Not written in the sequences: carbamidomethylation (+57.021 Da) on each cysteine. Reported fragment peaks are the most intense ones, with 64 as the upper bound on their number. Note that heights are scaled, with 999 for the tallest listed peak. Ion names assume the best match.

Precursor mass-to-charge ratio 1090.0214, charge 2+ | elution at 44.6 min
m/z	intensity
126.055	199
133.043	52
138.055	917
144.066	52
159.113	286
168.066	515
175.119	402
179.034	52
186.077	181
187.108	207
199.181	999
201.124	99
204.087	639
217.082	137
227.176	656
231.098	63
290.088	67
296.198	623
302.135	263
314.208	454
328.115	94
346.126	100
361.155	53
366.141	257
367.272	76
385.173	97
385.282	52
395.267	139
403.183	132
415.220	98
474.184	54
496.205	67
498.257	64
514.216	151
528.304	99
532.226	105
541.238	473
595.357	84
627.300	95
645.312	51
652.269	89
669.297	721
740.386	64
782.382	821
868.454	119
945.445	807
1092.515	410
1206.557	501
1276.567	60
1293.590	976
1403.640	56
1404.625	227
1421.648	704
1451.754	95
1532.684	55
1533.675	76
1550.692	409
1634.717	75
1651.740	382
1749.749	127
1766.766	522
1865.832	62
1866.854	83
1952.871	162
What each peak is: int. SV-CO (159.11); y1+ (175.12); int. SV (187.11); a2+ (199.18); int. IS (201.12); int. DT (217.08); b2+ (227.18); int. TE (231.10); b3-H2O+ (296.20); int. SVD (302.14); b3+ (314.21); int. DTE-H2O (328.12); int. DTE (346.13); b4-H2O+ (395.27); int. SVDT (403.18); int. ISVD (415.22); int. DTEQ (474.18); b5+ (528.30); y5+ (541.24); y6-NH3+ (652.27); y6+ (669.30); b7-H2O+ (740.39); y7+ (782.38); y8+ (945.45); y9+ (1092.52); y10+ (1206.56); y11-NH3+ (1276.57); y11+ (1293.59); y12-H2O+ (1403.64); y12-NH3+ (1404.63); y12+ (1421.65); y13-H2O+ (1532.68); y13-NH3+ (1533.68); y13+ (1550.69); y14-NH3+ (1634.72); y14+ (1651.74); y15-NH3+ (1749.75); y15+ (1766.77); y16+ (1865.83); y17+ (1952.87)
Interpretation: LISVDTEQSNFYLQN[-17.0265]GPDR
Estimated confidence: 0.70
Other candidates: none in contention

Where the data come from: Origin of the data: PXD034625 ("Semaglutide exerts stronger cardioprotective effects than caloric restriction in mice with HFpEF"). Organism(s): Mus musculus. Experimental condition: material: blood plasma. The enzyme used for digestion was trypsin. Fragmentation technique: HCD.